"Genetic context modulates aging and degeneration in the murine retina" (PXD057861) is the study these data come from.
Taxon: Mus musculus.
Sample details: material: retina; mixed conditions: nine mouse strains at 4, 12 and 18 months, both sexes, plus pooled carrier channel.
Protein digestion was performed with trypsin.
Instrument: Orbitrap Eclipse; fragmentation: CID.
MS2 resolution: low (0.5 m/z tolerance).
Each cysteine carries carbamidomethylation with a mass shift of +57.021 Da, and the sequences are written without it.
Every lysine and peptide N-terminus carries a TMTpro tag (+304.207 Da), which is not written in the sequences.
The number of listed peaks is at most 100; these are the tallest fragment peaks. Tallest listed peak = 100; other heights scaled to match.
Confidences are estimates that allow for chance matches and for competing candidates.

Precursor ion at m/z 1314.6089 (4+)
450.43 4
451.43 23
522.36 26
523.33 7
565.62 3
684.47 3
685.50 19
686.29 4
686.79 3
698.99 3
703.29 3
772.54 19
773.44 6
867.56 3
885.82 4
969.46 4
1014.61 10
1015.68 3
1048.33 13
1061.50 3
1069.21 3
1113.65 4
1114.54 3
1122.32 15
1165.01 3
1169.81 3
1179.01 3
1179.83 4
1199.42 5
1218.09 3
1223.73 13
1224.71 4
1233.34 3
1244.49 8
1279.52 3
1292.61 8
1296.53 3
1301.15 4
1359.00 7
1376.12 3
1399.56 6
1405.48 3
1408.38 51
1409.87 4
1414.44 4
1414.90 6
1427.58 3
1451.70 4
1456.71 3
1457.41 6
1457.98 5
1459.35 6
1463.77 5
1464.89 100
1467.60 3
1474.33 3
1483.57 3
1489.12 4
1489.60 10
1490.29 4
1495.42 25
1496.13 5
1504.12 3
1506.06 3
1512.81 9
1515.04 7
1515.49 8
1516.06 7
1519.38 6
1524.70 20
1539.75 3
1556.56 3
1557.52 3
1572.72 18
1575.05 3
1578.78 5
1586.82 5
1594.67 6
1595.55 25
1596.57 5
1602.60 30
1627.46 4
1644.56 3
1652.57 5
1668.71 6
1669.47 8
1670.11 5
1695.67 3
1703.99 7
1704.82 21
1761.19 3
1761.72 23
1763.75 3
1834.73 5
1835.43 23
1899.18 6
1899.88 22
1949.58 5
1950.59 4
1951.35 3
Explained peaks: {"y1": 451.43, "y2": 522.36, "y3": 685.50, "y4": 772.54, "y6": 1014.61, "y7": 1113.65, "b5": 969.46, "b13++": 1122.32, "b15++": 1244.49, "b16++": 1301.15, "b18++": 1408.38, "b19++": 1464.89, "b20++": 1515.49, "b21++": 1595.55, "b24++": 1761.72, "y5-H2O": 867.56, "y2 iso1": 523.33, "y4 iso1": 773.44, "y6 iso1": 1015.68, "y7 iso1": 1114.54}
Ranking:
- TCNCETEDYGEKFDENDVITCFANFETDEVELSYAK - confident
Modifications: only the fixed ones; Molecular formula: C208[13C]21H343N47[15N]6O81S3; Monoisotopic mass: 5254.4039 Da; Bond coverage: 15 of 35; Order not fixed by the main ion series: T1-E5, T6-F13, D14-E15, D17-V18, F22-N24, F25-E29, E31-L32